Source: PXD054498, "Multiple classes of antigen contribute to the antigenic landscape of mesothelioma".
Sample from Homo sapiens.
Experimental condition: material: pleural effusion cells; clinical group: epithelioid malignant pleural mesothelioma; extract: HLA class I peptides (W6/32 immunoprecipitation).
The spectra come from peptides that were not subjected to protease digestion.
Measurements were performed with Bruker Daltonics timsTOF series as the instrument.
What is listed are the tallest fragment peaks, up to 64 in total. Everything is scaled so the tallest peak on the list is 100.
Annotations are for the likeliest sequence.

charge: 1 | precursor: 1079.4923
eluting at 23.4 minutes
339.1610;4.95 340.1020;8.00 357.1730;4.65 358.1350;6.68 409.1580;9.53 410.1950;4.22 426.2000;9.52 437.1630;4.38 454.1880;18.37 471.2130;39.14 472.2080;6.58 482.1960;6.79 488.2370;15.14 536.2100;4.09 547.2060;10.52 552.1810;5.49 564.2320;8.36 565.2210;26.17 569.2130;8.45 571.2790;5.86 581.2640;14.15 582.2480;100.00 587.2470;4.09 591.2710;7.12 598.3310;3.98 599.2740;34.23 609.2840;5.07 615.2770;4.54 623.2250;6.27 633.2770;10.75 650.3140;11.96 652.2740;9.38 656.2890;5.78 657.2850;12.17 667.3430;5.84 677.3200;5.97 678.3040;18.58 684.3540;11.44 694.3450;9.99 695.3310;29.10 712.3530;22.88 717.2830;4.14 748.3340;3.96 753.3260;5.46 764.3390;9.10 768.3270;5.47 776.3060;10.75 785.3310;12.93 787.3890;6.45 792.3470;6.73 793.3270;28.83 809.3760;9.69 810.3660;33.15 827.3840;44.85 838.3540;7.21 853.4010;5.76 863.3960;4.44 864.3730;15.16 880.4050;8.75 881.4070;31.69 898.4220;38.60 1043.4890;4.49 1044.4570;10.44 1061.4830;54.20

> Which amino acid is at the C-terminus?
That is tyrosine (Y).

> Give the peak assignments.
609.2840 is y5, 838.3540 is y7, 357.1730 is b3, 471.2130 is b4, 599.2740 is b5, 712.3530 is b6, 827.3840 is b7, 898.4220 is b8, 591.2710 is y5-H2O, 454.1880 is b4-NH3, 581.2640 is b5-H2O, 582.2480 is b5-NH3, 694.3450 is b6-H2O, 695.3310 is b6-NH3, 809.3760 is b7-H2O, 810.3660 is b7-NH3, 880.4050 is b8-H2O, 571.2790 is a5, 684.3540 is a6, 1061.4830 is precursor-H2O, 358.1350 is int DNQ, 472.2080 is b4 isotope

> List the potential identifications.
QLDNQLDAY [secure, 99%]